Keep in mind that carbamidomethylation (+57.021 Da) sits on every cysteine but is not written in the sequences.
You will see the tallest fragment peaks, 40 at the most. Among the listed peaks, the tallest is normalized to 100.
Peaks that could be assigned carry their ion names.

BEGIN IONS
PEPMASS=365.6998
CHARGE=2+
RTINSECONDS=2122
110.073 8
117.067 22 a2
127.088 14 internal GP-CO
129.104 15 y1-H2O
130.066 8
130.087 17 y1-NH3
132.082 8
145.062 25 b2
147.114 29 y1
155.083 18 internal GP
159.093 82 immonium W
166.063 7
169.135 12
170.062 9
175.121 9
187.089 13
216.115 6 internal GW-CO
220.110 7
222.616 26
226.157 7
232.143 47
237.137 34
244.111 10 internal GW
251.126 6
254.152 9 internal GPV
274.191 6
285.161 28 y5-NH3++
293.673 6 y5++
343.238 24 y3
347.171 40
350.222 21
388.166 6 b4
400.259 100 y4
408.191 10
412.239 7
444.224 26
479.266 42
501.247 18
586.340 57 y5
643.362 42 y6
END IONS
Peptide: SGWGPVK - 98%
PTMs: none; Molecular formula: C34H51N9O9; Precursor error: +5.6 ppm; Backbone bonds with an ion: 5 of 6; From protein: Carbohydrate sulfotransferase 9 (CHST9, Q7L1S5); Protein's organism: Homo sapiens; Measured neutral mass: 729.385 Da

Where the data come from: Derived from Homo sapiens. Fragment ions were generated by HCD.